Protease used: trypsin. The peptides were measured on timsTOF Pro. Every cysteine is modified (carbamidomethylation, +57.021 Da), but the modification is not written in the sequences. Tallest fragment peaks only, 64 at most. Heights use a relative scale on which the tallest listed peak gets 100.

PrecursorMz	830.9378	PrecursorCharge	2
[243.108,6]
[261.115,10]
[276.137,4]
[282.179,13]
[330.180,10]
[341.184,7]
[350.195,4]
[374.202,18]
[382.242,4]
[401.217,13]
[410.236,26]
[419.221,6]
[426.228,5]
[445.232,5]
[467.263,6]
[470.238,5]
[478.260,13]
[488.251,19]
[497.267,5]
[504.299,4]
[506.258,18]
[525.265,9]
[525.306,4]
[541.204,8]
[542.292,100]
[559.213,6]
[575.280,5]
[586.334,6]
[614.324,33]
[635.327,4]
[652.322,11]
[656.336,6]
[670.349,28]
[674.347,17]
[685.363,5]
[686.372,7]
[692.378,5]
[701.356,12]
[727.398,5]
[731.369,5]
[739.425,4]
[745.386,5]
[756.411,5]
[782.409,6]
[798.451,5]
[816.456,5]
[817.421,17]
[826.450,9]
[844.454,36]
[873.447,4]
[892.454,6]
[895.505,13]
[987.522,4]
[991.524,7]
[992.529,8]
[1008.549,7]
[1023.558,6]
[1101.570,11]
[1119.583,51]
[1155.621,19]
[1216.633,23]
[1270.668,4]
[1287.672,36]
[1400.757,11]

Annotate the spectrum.
y_3 +QGG: 261.115
y_4 +I: 374.202
y_5 +A: 445.232
y_6 +P: 542.292
y_7 +Q: 670.349
y_8 +F: 817.421
y_10 +GL: 987.522
y_12 +PA: 1155.621
b_4: 419.221
b_5 +S: 506.258
b_7 +PA: 674.347
b_8 +G: 731.369
b_9 +L: 844.454
b_10 +F: 991.524
b_11 +Q: 1119.583
b_12 +P: 1216.633
b_13 +A: 1287.672
b_14 +I: 1400.757
y_3-H2O: 243.108
y_6-NH3: 525.265
b_3-H2O: 330.180
b_4-H2O: 401.217
b_5-H2O: 488.251
b_7-H2O: 656.336
b_9-H2O: 826.450
b_11-H2O: 1101.570
a_9: 816.456
internal PAI: 282.179
internal QPAI: 410.236
internal PAIQG: 467.263
internal PAGLFQ: 614.324
b_10 isotope: 992.529

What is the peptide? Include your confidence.
#1 VFTASPAGLFQPAIQGG: 0.99

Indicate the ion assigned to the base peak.
m/z 542.292 = y_6; the last 6 residues (PAIQGG), charge 1+.

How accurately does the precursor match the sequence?
Theoretical m/z 830.9383; mass error -0.6 ppm.